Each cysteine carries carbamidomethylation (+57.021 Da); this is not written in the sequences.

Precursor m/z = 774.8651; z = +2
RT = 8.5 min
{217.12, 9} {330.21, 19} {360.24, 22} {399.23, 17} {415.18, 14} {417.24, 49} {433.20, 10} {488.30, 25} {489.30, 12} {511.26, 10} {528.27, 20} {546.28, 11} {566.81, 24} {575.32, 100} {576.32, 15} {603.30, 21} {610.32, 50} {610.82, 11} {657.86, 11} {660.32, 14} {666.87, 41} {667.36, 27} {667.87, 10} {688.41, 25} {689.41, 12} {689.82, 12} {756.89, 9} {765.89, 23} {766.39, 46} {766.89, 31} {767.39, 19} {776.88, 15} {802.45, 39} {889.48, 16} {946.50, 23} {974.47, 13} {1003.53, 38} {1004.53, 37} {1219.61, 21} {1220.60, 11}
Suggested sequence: SEISEGGSNLSQGQR
Probability correct: 99%
Molecular formula: C60H101N21O27
Monoisotopic mass: 1547.7176 Da
Explained intensity: 72%
Bond coverage: 11 of 14
Neutral mass: 1547.716 Da
Explained peaks:
{217.12, 9}[b2] {330.21, 19}[b3] {360.24, 22}[y3] {399.23, 17}[b4-H2O] {415.18, 14}[unknown] {417.24, 49}[b4] {433.20, 10}[unknown] {488.30, 25}[y4] {489.30, 12}[unknown] {511.26, 10}[unknown] {528.27, 20}[b5-H2O] {546.28, 11}[b5] {566.81, 24}[y11++] {575.32, 100}[y5] {576.32, 15}[y5 isotope] {603.30, 21}[b6] {610.32, 50}[y12++] {610.82, 11}[unknown] {657.86, 11}[y13-H2O++] {660.32, 14}[b7] {666.87, 41}[y13++] {667.36, 27}[unknown] {667.87, 10}[unknown] {688.41, 25}[y6] {689.41, 12}[y6 isotope] {689.82, 12}[unknown] {756.89, 9}[unknown] {765.89, 23}[parent-H2O++] {766.39, 46}[unknown] {766.89, 31}[unknown] {767.39, 19}[unknown] {776.88, 15}[unknown] {802.45, 39}[y7] {889.48, 16}[y8] {946.50, 23}[y9] {974.47, 13}[b10] {1003.53, 38}[y10] {1004.53, 37}[unknown] {1219.61, 21}[y12] {1220.60, 11}[y12 isotope]

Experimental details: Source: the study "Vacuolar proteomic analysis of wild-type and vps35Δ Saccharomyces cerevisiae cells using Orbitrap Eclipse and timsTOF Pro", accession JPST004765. The sample originates from Saccharomyces cerevisiae. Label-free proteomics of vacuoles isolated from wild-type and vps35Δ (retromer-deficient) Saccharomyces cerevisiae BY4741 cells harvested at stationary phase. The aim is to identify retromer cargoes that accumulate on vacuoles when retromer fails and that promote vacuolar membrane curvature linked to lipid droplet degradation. Experimental condition: strain: BY4741; material: isolated vacuoles; genotype: vps35 deletion; time: stationary phase. Enzymatic digestion was performed using trypsin. Fragment masses are of low resolution, good to about 0.5 m/z.